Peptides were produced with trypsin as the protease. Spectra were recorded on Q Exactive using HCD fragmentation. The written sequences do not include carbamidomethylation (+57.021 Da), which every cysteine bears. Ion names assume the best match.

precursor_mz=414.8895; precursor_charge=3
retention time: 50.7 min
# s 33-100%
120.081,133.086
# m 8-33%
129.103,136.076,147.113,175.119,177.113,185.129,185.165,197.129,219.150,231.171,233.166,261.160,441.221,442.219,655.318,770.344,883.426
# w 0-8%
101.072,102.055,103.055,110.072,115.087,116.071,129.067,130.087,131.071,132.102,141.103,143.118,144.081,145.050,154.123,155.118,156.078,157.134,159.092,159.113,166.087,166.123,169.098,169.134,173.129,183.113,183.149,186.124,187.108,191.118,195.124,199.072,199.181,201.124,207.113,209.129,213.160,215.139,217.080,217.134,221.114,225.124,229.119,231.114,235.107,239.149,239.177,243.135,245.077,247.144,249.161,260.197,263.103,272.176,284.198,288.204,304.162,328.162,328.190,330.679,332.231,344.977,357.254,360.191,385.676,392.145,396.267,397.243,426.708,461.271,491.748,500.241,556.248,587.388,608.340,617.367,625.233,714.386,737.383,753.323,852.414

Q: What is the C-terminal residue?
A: Arginine, written R.

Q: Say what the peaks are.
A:
y1 +R: 175.119
y2 +E: 304.162
y3 +H: 441.221
y3²⁺: 221.114
y4 +D: 556.248
y5 +V: 655.318
y5²⁺: 328.162
y6 +D: 770.344
y6²⁺: 385.676
y7 +I: 883.426
y7²⁺: 442.219
y8²⁺ +V: 491.748
b2 +LF: 261.160
y6-NH3: 753.323
a2: 233.166
a3: 332.231
imm E: 102.055
imm H: 110.072
imm F: 120.081

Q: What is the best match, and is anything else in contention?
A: {"LFVIDVDHER": "99%"}